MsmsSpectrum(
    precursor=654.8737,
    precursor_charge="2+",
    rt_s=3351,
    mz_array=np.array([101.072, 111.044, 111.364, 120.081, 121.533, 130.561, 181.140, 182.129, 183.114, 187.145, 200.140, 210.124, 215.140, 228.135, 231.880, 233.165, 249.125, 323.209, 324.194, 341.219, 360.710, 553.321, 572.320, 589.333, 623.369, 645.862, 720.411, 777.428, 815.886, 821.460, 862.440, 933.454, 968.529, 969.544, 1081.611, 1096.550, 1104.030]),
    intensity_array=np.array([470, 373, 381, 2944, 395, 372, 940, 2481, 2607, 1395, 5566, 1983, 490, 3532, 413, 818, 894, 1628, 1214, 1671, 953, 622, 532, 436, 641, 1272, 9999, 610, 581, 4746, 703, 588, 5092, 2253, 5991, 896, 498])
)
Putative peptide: QVLFTPATQAAR[Label:13C(6)] - 99%
Mass error: +2.7 ppm; Explained intensity: 74%; Bonds covered: 6 of 11; Organism: Homo sapiens; Precursor neutral mass: 1307.733 Da; Residues the ladder does not order: Q1-V2, P6-Q9
Peaks accounted for:
- y7+, 720.41
- y10+, 1081.61
- a2+, 200.14
- y9+, 968.53
- y8+, 821.46
- b2+, 228.14
- F immonium, 120.08
- b2-H2O+, 210.12
- b3+, 341.22
- y3+, 323.21
- p-H2O++, 645.86
- b3-NH3+, 324.19
- y7++, 360.71
- y1+, 181.14
- int(FT), 249.13
- a1+, 101.07
- b5+, 589.33

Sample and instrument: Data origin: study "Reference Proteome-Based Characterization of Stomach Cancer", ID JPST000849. Sample species: Homo sapiens. Recorded for this sample: strain: MKN-74; material: cells; health: stomach cancer; fraction: fraction 7. Protease: trypsin. How were the spectra acquired? On Q Exactive, using HCD.